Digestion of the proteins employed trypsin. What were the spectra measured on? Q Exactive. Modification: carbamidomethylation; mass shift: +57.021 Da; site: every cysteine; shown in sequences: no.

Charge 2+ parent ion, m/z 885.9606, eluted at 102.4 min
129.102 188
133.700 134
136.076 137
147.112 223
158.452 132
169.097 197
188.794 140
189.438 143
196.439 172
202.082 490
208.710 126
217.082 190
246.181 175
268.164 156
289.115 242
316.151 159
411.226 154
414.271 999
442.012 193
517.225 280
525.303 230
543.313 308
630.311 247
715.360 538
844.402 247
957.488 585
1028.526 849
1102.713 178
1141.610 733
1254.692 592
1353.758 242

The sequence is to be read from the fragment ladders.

With m/z 885.9606 and charge 2+, the precursor has a neutral mass of 1769.907 Da.

y ions, from the C-terminus, starting at water plus a proton (19.018):
y1 147.112: +128.094 = K
y2 246.181: +99.069 = V
y4 414.271: +168.090 = a gap consistent with A + P
y5 543.313: +129.042 = E
y7 715.360: +172.047 = a gap consistent with D + G
y8 844.402: +129.042 = E
y9 957.488: +113.086 = L/I
y10 1028.526: +71.038 = A
y11 1141.610: +113.084 = L/I
y12 1254.692: +113.082 = L/I
y13 1353.758: +99.066 = V
Going from the last y ion to the whole peptide (MH+): 417.16 = a gap, left open

b series, read from the N-terminus, starting from a proton (1.007):
b2 202.082: +201.075 = a gap consistent with N + S
b3 289.115: +87.033 = S
b5 517.225: +228.110 = a gap consistent with D + L/I, or E + V, or M + P
b6 630.311: +113.086 = L/I

Across the two ladders, b 289.115 to the complement of y 1353.758: 129.05 = E

Putting the steps together: [201.075]SEVLLALE[172.047]E[168.090]VK. This is not a full sequence. Each L may be isoleucine.

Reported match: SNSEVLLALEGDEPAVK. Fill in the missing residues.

The gap of 201.075 is SN, calculated 201.075.
The gap of 172.047 is GD, calculated 172.048.
The gap of 168.090 is PA, calculated 168.090.
Its calculated mass is 1769.905 Da, and the precursor gives 1769.907.

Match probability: 99%
Marked peaks: y4 at 414.27 | y10 at 1028.53 | y11 at 1141.61 | y12 at 1254.69 | y9 at 957.49 | y7 at 715.36 | b2 at 202.08 | y5 at 543.31 | b5 at 517.23 | y8 at 844.40 | b6 at 630.31 | y13 at 1353.76 | b3 at 289.12 | y5-H2O at 525.30 | y1 at 147.11 | internal PA at 169.10 | internal SE at 217.08 | y1-H2O at 129.10 | y2 at 246.18 | internal SEV at 316.15 | internal PAV at 268.16